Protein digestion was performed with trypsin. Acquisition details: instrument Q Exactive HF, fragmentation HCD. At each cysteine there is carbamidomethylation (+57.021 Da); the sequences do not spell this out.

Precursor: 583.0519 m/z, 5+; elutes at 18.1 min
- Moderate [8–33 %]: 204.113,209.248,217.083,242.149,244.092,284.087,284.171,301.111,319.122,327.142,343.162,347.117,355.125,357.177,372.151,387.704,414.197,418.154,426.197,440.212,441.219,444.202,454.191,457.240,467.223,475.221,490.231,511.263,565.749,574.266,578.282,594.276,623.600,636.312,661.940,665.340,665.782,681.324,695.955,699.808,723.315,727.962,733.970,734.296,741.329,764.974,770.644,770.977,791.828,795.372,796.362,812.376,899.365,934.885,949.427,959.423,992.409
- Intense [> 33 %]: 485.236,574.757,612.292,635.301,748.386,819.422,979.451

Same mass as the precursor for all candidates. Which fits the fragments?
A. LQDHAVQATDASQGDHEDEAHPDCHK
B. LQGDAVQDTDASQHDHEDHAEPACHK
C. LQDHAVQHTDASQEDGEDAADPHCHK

B (LQGDAVQDTDASQHDHEDHAEPACHK). Matched b and y ions per candidate: 4 for A, 18 for B and 4 for C.

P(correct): 0.99
Explained peaks: 242.149 is b2, 244.092 is int. GDA, 284.171 is y2, 301.111 is int. QGD, 343.162 is int. VQD, 372.151 is int. QGDA, 414.197 is b4, 444.202 is y3, 457.240 is a5, 467.223 is b5-18, 475.221 is y8^2+, 485.236 is b5, 612.292 is y5, 623.600 is y16^3+, 661.940 is y17^3+, 665.782 is y11^2+, 723.315 is y6-18, 733.970 is y19^3+, 741.329 is y6, 791.828 is y13^2+, 812.376 is y7, 899.365 is y15^2+, 934.885 is y16^2+, 949.427 is y8, 992.409 is y17^2+